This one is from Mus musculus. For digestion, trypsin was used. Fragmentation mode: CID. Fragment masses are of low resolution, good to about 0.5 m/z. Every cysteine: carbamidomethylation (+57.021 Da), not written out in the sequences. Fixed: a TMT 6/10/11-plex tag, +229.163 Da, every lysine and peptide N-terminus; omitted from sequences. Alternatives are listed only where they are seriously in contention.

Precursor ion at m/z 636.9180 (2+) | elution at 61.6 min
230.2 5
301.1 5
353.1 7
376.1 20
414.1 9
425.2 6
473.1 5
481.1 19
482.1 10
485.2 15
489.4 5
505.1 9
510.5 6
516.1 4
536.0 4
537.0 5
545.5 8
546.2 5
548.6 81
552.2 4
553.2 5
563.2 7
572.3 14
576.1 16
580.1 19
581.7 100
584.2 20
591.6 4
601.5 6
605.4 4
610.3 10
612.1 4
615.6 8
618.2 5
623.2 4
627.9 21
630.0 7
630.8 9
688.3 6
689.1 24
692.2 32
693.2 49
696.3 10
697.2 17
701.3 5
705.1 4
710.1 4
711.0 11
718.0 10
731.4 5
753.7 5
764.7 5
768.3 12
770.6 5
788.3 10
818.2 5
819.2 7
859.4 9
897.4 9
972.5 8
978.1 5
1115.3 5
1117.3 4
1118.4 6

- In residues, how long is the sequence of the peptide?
  Peptide length = 8 residues.

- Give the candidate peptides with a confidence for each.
  ALAVLAEK
Confidence: firm, 99%

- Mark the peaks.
  301.1 (b1); 376.1 (y1); 414.1 (b2); 485.2 (b3); 505.1 (y2); 576.1 (y3); 584.2 (b4); 627.9 (precursor-H2O^2+); 697.2 (b5); 768.3 (b6); 788.3 (y5); 859.4 (y6); 897.4 (b7); 972.5 (y7)

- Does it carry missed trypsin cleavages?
  The peptide contains none.

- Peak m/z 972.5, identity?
  You are looking at y7 at m/z 972.5, which corresponds to the last 7 residues (LAVLAEK), charge 1+.